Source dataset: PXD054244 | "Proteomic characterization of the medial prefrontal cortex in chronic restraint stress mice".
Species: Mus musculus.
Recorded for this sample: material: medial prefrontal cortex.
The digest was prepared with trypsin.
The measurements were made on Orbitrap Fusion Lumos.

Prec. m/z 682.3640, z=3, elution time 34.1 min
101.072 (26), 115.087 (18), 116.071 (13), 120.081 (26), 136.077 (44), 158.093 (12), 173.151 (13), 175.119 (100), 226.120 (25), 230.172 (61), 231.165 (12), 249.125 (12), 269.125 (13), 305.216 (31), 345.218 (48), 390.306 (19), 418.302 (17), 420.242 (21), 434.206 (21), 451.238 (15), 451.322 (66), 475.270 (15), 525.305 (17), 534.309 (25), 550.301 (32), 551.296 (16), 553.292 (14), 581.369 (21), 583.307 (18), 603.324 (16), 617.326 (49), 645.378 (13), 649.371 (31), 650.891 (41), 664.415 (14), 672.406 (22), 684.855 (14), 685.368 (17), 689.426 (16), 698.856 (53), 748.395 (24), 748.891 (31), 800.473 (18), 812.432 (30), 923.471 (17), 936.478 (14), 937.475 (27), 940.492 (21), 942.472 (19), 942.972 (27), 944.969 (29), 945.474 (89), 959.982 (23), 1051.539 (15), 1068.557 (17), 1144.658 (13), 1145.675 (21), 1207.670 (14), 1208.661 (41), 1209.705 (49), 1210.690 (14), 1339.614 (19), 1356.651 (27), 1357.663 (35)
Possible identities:
#1 [TMTpro]-RLDQC[Carbamidomethyl]QQYVVFER (probable, 90%)
Monoisotopic mass: 2044.0485 Da; Precursor error: +10.6 ppm; Share of listed intensity explained: 49%; Bond coverage: 9 of 12; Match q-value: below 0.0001; Measured neutral mass: 2044.070 Da
Marked peaks: y1 175.119, y3 451.238, y3^2+ 226.120, y4 550.301, y5 649.371, y6 812.432, y7 940.492, y8 1068.557, y10 1356.651, b1^2+ 231.165, b3 689.426, b3^2+ 345.218, b6^2+ 553.292, b7^2+ 617.326, b8^2+ 698.856, b9^2+ 748.395, y1-NH3 158.093, y3-NH3 434.206, y7-NH3 923.471, y8-NH3 1051.539, y10-NH3 1339.614, b3-NH3 672.406, b4-NH3 800.473, imm Q 101.072, imm F 120.081, imm Y 136.077, cleaved tag 305.216, b9^2+ isotope 748.891, y10 isotope 1357.663